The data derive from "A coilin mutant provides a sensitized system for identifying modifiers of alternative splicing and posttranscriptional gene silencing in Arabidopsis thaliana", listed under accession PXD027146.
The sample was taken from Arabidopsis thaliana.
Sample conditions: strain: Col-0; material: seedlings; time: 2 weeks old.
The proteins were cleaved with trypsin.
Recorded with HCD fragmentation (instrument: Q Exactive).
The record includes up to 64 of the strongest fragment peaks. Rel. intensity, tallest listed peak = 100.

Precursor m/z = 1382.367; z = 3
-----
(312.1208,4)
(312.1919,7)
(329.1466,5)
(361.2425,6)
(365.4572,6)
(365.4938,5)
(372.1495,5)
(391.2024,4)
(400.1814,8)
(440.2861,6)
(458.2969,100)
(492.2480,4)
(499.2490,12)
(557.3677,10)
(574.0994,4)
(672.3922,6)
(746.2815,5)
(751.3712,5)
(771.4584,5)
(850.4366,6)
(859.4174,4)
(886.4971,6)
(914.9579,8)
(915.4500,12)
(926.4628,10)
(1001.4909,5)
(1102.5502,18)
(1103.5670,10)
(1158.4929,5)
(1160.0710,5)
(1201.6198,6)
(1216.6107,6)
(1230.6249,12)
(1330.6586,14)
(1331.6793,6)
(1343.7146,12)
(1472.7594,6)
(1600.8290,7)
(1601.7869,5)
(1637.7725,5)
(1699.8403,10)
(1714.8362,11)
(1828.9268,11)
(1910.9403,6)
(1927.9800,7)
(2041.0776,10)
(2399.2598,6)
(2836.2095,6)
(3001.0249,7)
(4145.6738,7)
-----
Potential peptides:
  AQEAVVN[+0.9840]GRPFSETLVEVLYNINEQLQTDDVDVPLTK (prob. 0.85)
  other (prob. 0.15)
Mods: deamidation on N7
Chemical formula: C182H290N46O64
Explained intensity: 70%
Backbone bonds with an ion: 19 of 36
Neutral mass: 4144.079 Da
Peak assignments:
-----
(312.1208,4) <b3-NH3>
(312.1919,7) <internal-PLT>
(329.1466,5) <b3>
(361.2425,6) <y3>
(365.4572,6) <unassigned>
(365.4938,5) <unassigned>
(372.1495,5) <internal-NEQ>
(391.2024,4) <unassigned>
(400.1814,8) <b4>
(440.2861,6) <y4-H2O>
(458.2969,100) <y4>
(492.2480,4) <y9-H2O^2>
(499.2490,12) <b5>
(557.3677,10) <y5>
(574.0994,4) <unassigned>
(672.3922,6) <y6>
(746.2815,5) <unassigned>
(751.3712,5) <unassigned>
(771.4584,5) <y7>
(850.4366,6) <b16^2>
(859.4174,4) <unassigned>
(886.4971,6) <y8>
(914.9579,8) <b17^2>
(915.4500,12) <unassigned>
(926.4628,10) <b9>
(1001.4909,5) <unassigned>
(1102.5502,18) <y10>
(1103.5670,10) <unassigned>
(1158.4929,5) <unassigned>
(1160.0710,5) <unassigned>
(1201.6198,6) <unassigned>
(1216.6107,6) <unassigned>
(1230.6249,12) <y11>
(1330.6586,14) <unassigned>
(1331.6793,6) <unassigned>
(1343.7146,12) <y12>
(1472.7594,6) <unassigned>
(1600.8290,7) <y14>
(1601.7869,5) <y28-NH3^2>
(1637.7725,5) <unassigned>
(1699.8403,10) <b16>
(1714.8362,11) <y15>
(1828.9268,11) <b17>
(1910.9403,6) <b18-NH3>
(1927.9800,7) <b18>
(2041.0776,10) <b19>
(2399.2598,6) <unassigned>
(2836.2095,6) <unassigned>
(3001.0249,7) <unassigned>
(4145.6738,7) <unassigned>
-----